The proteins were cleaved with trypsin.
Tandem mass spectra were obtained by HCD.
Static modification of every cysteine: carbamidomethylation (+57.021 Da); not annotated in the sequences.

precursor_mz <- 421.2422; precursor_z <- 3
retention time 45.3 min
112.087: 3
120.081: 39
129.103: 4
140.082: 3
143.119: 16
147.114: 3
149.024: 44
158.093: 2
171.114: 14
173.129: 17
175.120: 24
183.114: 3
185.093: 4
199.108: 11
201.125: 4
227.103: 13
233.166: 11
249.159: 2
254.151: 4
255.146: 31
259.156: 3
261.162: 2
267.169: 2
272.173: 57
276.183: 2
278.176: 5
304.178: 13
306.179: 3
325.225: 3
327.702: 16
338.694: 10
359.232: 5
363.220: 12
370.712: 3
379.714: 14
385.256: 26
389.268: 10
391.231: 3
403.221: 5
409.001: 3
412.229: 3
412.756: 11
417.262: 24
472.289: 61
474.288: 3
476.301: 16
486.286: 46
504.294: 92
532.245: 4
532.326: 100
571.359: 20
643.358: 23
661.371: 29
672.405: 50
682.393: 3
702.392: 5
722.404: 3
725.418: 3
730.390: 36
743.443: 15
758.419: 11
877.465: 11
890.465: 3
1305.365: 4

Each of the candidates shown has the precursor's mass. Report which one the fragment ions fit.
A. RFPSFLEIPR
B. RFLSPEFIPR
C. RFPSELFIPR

B, i.e. RFLSPEFIPR. The number of matched b and y ions is 5 for A, 12 for B and 7 for C.

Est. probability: 99%
Fragment assignments:
175.120: y1
272.173: y2
385.256: y3
532.326: y4
661.371: y5
758.419: y6
379.714: y6 2+
304.178: b2
417.262: b3
504.294: b4
730.390: b6
877.465: b7
158.093: y1-NH3
255.146: y2-NH3
643.358: y5-H2O
370.712: y6-H2O 2+
486.286: b4-H2O
276.183: a2
389.268: a3
476.301: a4
702.392: a6
173.129: LS-CO internal
183.114: LS-H2O internal
185.093: SP internal
199.108: PE-CO internal
201.125: LS internal
227.103: PE internal
233.166: FL-CO internal
261.162: FL internal
112.087: imm. R-NH3
120.081: imm. F